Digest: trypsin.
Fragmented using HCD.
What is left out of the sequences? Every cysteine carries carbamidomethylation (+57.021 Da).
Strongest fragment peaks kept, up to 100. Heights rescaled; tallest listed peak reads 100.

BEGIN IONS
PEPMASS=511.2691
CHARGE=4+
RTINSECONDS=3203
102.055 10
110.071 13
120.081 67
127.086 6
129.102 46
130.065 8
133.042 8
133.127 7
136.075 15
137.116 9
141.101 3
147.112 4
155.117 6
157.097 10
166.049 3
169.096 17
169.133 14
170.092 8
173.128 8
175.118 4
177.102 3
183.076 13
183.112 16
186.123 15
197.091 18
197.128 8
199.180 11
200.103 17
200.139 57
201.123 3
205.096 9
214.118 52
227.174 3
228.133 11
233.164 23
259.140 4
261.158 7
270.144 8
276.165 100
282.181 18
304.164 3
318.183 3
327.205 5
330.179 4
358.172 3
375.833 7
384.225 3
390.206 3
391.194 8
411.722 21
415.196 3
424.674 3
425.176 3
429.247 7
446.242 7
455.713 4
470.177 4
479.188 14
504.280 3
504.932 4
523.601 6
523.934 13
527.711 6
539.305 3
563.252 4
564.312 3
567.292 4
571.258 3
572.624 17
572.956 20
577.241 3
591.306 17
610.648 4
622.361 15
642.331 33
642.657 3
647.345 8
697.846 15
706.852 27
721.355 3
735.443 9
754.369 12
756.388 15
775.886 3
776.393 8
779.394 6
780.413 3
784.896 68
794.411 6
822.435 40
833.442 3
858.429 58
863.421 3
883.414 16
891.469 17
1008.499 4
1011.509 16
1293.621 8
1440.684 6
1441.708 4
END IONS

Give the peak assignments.
y(1) (175.118) | y(2) (276.165) | y(3) (391.194) | y(4) (504.280) | y(5) (591.306) | y(6) (754.369) | y(7) (883.414) | y(8) (1011.509) | y(11)++ (642.331) | y(12)++ (706.852) | y(13)++ (756.388) | y(14)++ (784.896) | y(14)+++ (523.601) | y(15)++ (858.429) | y(15)+++ (572.624) | b(2) (214.118) | b(3) (327.205) | y(2)-NH3 (259.140) | y(12)-H2O++ (697.846) | y(14)-H2O++ (775.886) | y(14)-NH3++ (776.393) | b(2)-NH3 (197.091) | a(2) (186.123) | int(GV-CO) (129.102) | int(GV) (157.097) | int(SL-CO) (173.128) | int(FG-CO) (177.102) | int(SL-H2O) (183.112) | int(NI-CO) (200.139) | int(SL) (201.123) | int(FG) (205.096) | int(NI) (228.133) | int(IF-CO) (233.164) | int(IF) (261.158) | int(FGV) (304.164) | int(IFG) (318.183) | imm(E) (102.055) | imm(F) (120.081) | imm(Y) (136.075) | y(15)+++ isotope (572.956)

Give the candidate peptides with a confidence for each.
VNIFGVESGKKEYSLDTR
Probability: 99%
Next best: none found

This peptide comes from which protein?
Superkiller complex protein 8 (SKIC8, Q9GZS3), residues 130 to 147.